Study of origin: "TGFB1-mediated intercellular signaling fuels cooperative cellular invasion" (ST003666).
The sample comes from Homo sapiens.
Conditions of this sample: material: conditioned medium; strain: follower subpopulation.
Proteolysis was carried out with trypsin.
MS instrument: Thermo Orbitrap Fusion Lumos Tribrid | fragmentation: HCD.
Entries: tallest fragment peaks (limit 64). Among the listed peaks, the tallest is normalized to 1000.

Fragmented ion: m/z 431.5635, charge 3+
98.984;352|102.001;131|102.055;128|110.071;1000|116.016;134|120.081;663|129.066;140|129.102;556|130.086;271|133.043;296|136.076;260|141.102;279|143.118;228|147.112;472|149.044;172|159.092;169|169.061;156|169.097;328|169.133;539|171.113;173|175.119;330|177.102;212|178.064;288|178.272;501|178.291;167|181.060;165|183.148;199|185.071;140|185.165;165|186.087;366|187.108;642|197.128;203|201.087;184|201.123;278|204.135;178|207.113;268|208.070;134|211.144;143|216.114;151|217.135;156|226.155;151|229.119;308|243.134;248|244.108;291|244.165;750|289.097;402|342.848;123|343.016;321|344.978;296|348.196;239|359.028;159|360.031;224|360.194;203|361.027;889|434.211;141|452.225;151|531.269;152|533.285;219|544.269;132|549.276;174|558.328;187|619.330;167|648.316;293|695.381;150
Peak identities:
110.071,Imm-H
129.102,y1-H2O
130.086,y1-NH3
133.043,a1
147.112,y1
226.155,y2-H2O
244.165,y2
289.097,b2
348.196,y7++
549.276,PVHGAS internal
558.328,y6
695.381,y7
Likeliest peptide: C[+57.0215]QIPVHGASVPK [80%]
Observed mass: 1291.669 Da